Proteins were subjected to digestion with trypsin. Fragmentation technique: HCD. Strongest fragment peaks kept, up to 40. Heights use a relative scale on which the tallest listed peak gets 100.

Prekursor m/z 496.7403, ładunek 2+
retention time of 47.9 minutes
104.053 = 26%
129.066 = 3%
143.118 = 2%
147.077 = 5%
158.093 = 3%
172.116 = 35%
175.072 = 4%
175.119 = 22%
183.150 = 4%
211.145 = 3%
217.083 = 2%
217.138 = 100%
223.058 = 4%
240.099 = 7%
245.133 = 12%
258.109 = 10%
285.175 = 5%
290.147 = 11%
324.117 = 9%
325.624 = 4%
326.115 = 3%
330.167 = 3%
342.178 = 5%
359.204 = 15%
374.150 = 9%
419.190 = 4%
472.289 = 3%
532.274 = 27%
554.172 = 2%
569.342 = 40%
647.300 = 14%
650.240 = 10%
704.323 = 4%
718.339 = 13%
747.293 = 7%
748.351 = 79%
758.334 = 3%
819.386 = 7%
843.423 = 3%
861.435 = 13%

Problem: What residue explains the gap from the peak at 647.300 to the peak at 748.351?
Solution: The difference is 101.051, which corresponds to threonine (T), residue mass 101.048.

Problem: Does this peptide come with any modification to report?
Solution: Nope.

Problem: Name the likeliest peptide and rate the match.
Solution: MITDLEDR (0.99)

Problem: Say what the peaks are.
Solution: 217.138 [a2] | 748.351 [y6] | 532.274 [y4] | 104.053 [imm. M] | 175.119 [y1] | 647.300 [y5] | 861.435 [y7] | 245.133 [b2] | 290.147 [y2] | 419.190 [y3] | 330.167 [internal ITD] | 843.423 [y7-H2O] | 158.093 [y1-NH3] | 217.083 [internal TD]

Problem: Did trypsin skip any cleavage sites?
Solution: None were missed.

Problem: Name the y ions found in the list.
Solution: y1, y2, y3, y4, y5, y6 and y7.